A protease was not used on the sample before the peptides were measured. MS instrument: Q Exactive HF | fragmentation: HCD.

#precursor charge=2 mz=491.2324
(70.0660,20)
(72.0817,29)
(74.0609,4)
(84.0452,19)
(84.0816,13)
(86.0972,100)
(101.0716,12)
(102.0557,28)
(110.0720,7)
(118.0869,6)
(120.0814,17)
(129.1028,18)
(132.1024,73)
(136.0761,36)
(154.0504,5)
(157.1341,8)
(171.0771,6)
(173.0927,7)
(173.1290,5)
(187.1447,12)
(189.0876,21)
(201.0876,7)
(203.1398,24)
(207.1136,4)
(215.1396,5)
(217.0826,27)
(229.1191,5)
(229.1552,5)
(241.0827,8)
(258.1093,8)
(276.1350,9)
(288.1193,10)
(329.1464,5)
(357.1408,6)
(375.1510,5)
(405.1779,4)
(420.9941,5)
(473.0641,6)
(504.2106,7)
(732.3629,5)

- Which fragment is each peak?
  84.0452 (E-18 immonium), 86.0972 (L/I immonium), 101.0716 (Q immonium), 102.0557 (E immonium), 120.0814 (F immonium), 132.1024 (y1), 173.0927 (internal EA-28), 189.0876 (a2), 201.0876 (internal EA), 203.1398 (y2), 217.0826 (b2), 258.1093 (internal QE), 276.1350 (internal FQ), 288.1193 (b3), 329.1464 (internal QEA), 357.1408 (b4-18), 375.1510 (b4), 405.1779 (internal FQE), 504.2106 (b5-18)

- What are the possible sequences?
  SEASFQEAL (high, 99%)